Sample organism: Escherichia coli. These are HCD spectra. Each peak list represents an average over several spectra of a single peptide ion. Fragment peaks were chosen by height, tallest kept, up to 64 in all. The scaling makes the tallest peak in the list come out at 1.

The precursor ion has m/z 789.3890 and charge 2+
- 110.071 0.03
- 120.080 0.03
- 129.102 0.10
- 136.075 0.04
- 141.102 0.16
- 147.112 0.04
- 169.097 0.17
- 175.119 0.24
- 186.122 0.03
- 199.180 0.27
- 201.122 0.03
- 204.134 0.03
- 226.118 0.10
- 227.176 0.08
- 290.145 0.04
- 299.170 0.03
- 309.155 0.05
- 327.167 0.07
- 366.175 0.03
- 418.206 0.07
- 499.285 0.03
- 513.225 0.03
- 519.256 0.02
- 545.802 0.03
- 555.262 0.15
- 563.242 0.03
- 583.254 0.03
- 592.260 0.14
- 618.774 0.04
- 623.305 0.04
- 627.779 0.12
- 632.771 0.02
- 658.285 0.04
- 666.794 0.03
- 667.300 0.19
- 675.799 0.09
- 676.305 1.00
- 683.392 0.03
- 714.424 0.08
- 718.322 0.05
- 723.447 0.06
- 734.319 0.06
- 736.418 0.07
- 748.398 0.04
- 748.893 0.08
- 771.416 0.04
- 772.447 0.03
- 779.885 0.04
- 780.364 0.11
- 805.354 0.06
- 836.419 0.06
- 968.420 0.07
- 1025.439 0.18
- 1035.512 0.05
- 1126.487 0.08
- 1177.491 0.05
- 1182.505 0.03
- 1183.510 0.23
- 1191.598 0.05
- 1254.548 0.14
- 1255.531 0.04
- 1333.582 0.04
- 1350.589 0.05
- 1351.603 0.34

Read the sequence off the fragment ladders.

Precursor at m/z 789.3890 and 2+, hence neutral mass 1576.763 Da.

The y ions, taken from the C-terminus, build up from water plus a proton (19.018):
y1 175.119: +156.101 = R
y2 290.145: +115.026 = D
y3 418.206: +128.061 = Q
y4 555.262: +137.056 = H
y5 734.319: +179.057 = Y(+15.99)
y6 805.354: +71.035 = A
y7 968.420: +163.066 = Y
y8 1025.439: +57.019 = G
y9 1126.487: +101.048 = T
y10 1183.510: +57.023 = G
y11 1254.548: +71.038 = A
y12 1351.603: +97.055 = P
Delta mass, final y ion to intact peptide (MH+): 226.17 = a gap consistent with L/I + L/I

Partial sequence: {226.17}PAGTGYAY[Oxidation]HQDR.

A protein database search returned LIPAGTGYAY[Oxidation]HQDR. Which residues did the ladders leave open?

LI accounts for the 226.17 gap (calc. 226.168).
Peptide mass: 1576.763 Da (calculated).

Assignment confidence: 99%
Peaks accounted for: {"110.071": "immonium H", "136.075": "immonium Y", "141.102": "int PA-CO", "169.097": "int PA", "175.119": "y1", "199.180": "a2", "226.118": "int PAG", "227.176": "b2", "290.145": "y2", "327.167": "int PAGT", "418.206": "y3", "513.225": "y8++", "555.262": "y4", "583.254": "y10-H2O++", "592.260": "y10++", "618.774": "y11-H2O++", "627.779": "y11++", "667.300": "y12-H2O++", "676.305": "y12++", "734.319": "y5", "805.354": "y6", "968.420": "y7", "1025.439": "y8", "1126.487": "y9", "1183.510": "y10", "1254.548": "y11", "1255.531": "y11 M+1", "1333.582": "y12-H2O", "1351.603": "y12"}